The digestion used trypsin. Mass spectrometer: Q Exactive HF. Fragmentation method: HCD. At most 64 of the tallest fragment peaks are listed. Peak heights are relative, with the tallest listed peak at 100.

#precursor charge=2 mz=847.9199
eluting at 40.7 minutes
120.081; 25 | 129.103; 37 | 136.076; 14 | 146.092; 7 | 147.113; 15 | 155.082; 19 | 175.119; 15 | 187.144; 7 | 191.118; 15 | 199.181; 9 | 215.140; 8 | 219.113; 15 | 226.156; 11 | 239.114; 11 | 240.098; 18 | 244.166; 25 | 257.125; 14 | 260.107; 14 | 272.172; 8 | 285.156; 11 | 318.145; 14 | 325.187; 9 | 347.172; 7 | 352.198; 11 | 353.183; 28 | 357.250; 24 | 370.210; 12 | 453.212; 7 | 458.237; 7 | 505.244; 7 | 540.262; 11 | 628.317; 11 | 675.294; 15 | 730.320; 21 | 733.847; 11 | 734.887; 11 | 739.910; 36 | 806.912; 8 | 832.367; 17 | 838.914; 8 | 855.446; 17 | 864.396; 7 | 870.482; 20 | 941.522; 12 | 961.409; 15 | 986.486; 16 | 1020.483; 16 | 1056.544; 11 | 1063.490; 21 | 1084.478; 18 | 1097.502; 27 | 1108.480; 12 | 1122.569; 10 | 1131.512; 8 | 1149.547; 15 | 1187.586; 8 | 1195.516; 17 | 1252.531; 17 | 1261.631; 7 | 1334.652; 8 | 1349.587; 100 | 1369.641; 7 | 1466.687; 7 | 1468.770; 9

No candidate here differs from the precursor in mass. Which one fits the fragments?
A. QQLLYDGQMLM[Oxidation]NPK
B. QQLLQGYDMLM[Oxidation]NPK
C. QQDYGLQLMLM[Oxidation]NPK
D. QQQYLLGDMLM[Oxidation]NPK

Answer: B, QQLLQGYDMLM[Oxidation]NPK.

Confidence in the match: strong
Fragment annotation: 129.10 y1-H2O | 136.08 immonium Y | 147.11 y1 | 226.16 y2-H2O | 239.11 b2-H2O | 240.10 b2-NH3 | 244.17 y2 | 257.13 b2 | 352.20 b3-H2O | 353.18 b3-NH3 | 370.21 b3 | 505.24 y4 | 838.91 precursor-H2O^2+ | 864.40 y7 | 1020.48 y9-CH4SO | 1084.48 y9 | 1195.52 y10-NH3 | 1261.63 y11-CH4SO